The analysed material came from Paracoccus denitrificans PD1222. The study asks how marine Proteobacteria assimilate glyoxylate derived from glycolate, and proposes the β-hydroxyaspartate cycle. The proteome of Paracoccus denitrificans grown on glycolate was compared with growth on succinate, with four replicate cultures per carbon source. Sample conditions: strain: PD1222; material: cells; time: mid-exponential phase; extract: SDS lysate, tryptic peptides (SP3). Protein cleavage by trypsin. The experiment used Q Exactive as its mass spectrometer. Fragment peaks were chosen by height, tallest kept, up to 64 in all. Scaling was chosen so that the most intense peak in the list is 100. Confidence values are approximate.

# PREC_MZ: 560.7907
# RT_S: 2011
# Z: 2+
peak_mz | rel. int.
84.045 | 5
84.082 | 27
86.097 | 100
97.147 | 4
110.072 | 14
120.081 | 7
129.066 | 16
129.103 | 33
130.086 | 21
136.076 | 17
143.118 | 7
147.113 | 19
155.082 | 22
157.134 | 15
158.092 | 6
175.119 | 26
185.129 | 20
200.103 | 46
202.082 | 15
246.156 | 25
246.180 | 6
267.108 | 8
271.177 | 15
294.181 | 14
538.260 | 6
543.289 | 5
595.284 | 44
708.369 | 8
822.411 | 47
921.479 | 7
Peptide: AGAVNLGYEAR
Assignment confidence: 0.99
Other possibilities: none in contention
Molecular formula: C48H77N15O16
Precursor mass error: -0.4 ppm
Share of listed intensity explained: 58%
Bond coverage: 8 of 10
Protein: Transcriptional regulator, DeoR family (Pden_2619, A1B5B2)
Protein positions: 60-70
Protein's organism: Paracoccus denitrificans
Assignments: 84.045 -> immonium E-H2O | 86.097 -> immonium L/I | 129.066 -> b2+ | 136.076 -> immonium Y | 158.092 -> y1-NH3+ | 175.119 -> y1+ | 200.103 -> b3+ | 246.156 -> y2+ | 538.260 -> y4+ | 595.284 -> y5+ | 708.369 -> y6+ | 822.411 -> y7+ | 921.479 -> y8+